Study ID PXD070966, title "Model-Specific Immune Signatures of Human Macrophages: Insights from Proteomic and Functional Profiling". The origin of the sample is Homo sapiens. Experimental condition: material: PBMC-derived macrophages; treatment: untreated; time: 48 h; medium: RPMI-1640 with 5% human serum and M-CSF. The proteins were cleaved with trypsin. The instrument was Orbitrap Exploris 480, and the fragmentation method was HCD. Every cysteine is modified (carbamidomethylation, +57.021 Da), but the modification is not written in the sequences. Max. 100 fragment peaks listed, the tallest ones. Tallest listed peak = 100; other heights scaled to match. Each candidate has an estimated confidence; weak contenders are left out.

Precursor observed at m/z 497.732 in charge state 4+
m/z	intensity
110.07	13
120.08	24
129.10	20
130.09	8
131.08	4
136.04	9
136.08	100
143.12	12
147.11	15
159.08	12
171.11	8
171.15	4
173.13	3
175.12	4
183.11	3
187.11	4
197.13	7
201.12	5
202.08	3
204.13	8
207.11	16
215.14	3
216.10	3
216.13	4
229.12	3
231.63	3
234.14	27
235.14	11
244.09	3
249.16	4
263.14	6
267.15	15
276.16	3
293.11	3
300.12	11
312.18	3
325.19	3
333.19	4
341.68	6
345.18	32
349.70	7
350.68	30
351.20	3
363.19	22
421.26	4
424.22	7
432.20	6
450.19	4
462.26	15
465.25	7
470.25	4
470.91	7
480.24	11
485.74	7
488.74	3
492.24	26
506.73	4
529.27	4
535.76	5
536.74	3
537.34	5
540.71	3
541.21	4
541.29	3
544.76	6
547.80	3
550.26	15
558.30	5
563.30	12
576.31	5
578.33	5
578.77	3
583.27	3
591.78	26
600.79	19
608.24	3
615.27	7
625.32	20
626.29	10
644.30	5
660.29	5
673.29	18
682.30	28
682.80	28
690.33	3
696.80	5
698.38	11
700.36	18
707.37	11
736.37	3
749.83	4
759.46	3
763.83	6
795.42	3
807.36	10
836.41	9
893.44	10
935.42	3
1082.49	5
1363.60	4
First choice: AVIHYRDDETM[Dioxidation]YVESK [90%]
Modified residues: dioxidation on M11 | Calculated monoisotopic mass: 1986.8993 Da | Explained intensity: 51% | Bonds covered: 10 of 15 | Source protein: Actin-related protein 2/3 complex subunit 2 (ARPC2, O15144) | Residues: 142-157 | Protein's organism: Homo sapiens | Observed mass: 1986.899 Da | Stretches of unproven order: A1-V2, I3-H4, Y5-D8
Ions assigned: 147.11 [y(1)+], 234.14 [y(2)+], 363.19 [y(3)+], 462.26 [y(4)+], 231.63 [y(4)++], 625.32 [y(5)+], 171.11 [b(2)+], 421.26 [b(4)+], 485.74 [b(8)++], 550.26 [b(9)++], 600.79 [b(10)++], 1363.60 [b(11)+], 682.30 [b(11)++], 763.83 [b(12)++], 129.10 [y(1)-H2O+], 130.09 [y(1)-NH3+], 216.13 [y(2)-H2O+], 345.18 [y(3)-H2O+], 1082.49 [b(9)-NH3+], 591.78 [b(10)-H2O++], 673.29 [b(11)-H2O++], 143.12 [a(2)+], 201.12 [internal-VE-CO], 229.12 [internal-VE], 235.14 [internal-YV-CO], 263.14 [internal-YV], 110.07 [imm. H], 136.08 [imm. Y], 682.80 [b(11)++ M+1]